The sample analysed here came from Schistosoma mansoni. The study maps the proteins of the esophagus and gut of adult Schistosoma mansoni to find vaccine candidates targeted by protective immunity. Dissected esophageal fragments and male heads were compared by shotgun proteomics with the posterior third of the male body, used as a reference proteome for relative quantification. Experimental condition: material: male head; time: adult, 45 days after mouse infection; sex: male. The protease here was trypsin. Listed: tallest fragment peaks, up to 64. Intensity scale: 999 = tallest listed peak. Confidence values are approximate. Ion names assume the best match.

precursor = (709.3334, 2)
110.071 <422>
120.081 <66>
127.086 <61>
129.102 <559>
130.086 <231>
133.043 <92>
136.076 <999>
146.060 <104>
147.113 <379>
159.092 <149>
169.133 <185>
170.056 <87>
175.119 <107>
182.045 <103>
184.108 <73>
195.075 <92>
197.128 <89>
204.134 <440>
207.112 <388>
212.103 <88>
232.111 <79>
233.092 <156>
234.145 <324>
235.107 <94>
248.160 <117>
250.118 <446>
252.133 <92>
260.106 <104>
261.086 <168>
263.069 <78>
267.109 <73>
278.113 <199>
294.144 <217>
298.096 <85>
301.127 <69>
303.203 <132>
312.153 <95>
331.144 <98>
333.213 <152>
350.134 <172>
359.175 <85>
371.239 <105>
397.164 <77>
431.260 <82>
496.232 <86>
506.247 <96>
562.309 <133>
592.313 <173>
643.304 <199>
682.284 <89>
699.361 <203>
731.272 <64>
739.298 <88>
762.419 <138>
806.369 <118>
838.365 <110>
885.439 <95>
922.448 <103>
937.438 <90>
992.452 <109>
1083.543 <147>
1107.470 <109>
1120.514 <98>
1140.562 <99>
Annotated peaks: y1 = 147.113, y2 = 204.134, y3 = 303.203, y6 = 699.361, y7 = 885.439, y9 = 1083.543, y10 = 1140.562, b2 = 278.113, y1-H2O = 129.102, y1-NH3 = 130.086, b2-H2O = 260.106, b2-NH3 = 261.086, b7-H2O = 838.365, a2 = 250.118, int HC[Carbamidomethyl] = 298.096, int C[Carbamidomethyl]VV = 359.175, int HC[Carbamidomethyl]V = 397.164, int HC[Carbamidomethyl]VV = 496.232, immonium H = 110.071, immonium C(cam) = 133.043, immonium Y = 136.076, immonium W = 159.092
Candidates, best first:
  NYGPTWHC[Carbamidomethyl]VVGK [fairly confident]
Modified residues: carbamidomethylation on C8
Monoisotopic mass: 1416.6609 Da
Protein: Dynein light chain (A0A5K4F8Q6)
Location: 49-60
Measured neutral mass: 1416.652 Da